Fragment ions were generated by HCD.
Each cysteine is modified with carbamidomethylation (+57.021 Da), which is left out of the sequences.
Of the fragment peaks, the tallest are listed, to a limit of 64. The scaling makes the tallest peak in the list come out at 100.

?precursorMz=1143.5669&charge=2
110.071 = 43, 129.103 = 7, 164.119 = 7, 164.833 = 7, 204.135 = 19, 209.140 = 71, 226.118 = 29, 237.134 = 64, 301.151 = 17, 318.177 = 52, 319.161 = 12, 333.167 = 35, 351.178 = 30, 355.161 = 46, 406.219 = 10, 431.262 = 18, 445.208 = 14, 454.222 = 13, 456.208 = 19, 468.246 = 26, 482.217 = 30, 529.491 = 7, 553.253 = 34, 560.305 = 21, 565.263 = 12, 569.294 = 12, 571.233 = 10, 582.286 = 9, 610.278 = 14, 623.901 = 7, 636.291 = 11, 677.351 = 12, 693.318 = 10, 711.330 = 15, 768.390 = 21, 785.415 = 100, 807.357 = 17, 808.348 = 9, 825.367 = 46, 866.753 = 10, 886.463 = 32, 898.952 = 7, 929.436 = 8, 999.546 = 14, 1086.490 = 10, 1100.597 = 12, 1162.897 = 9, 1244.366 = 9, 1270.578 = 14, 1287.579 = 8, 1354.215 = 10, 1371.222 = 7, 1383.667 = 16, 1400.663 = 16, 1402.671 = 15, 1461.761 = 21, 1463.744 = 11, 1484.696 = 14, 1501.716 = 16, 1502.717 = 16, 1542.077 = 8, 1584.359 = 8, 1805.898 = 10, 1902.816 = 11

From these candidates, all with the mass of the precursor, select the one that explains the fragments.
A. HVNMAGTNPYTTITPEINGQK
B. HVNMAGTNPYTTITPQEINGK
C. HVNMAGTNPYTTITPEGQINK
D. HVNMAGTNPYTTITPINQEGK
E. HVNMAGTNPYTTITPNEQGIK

B (HVNMAGTNPYTTITPQEINGK).

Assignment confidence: confident, 99%
Fragment matches:
  110.071 imm H
  129.103 y1-H2O
  204.135 y2
  209.140 a2
  226.118 internal-PQ
  237.134 b2
  301.151 y3-NH3
  318.177 y3
  333.167 b3-H2O
  351.178 b3
  355.161 internal-PQE
  431.262 y4
  454.222 a4
  456.208 internal-TPQE
  468.246 internal-PQEI
  482.217 b4
  553.253 b5
  560.305 y5
  582.286 a6
  610.278 b6
  677.351 internal-PYTTIT
  693.318 b7-H2O
  711.330 b7
  768.390 y7-NH3
  785.415 y7
  807.357 b8-H2O
  808.348 b8-NH3
  825.367 b8
  886.463 y8
  999.546 y9
  1100.597 y10
  1287.579 b12
  1400.663 b13
  1461.761 y13
  1484.696 b14-NH3
  1501.716 b14
  1502.717 b14 13C